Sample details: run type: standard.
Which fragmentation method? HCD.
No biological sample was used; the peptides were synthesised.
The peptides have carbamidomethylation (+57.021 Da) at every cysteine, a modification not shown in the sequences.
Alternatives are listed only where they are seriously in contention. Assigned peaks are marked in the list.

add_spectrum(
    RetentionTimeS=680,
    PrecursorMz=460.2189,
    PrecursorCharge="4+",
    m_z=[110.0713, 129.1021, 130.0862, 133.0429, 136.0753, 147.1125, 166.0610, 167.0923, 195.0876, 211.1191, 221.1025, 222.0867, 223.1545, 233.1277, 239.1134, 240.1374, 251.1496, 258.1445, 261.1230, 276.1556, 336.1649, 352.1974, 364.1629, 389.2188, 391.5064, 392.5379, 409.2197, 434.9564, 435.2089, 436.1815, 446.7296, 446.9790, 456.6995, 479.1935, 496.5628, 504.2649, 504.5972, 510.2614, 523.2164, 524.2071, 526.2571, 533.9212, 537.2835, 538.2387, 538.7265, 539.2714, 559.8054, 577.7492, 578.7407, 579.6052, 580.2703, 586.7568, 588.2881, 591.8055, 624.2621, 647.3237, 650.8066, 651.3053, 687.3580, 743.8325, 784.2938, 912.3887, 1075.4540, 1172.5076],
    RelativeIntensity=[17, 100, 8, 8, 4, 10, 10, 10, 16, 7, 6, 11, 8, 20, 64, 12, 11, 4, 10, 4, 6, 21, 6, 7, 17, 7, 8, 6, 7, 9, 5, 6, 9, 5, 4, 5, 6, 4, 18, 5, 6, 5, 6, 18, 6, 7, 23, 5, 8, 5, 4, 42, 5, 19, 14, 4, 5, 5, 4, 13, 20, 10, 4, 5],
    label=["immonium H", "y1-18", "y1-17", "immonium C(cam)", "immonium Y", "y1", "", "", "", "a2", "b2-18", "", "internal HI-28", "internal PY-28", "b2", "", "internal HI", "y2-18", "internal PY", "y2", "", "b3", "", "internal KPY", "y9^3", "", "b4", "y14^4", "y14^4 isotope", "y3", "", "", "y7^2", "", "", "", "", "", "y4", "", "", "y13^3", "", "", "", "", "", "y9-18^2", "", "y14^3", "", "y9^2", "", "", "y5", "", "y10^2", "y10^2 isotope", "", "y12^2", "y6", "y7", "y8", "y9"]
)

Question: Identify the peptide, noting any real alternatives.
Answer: {"THIGEKPYKCTSCEK": "almost certain, 99%"}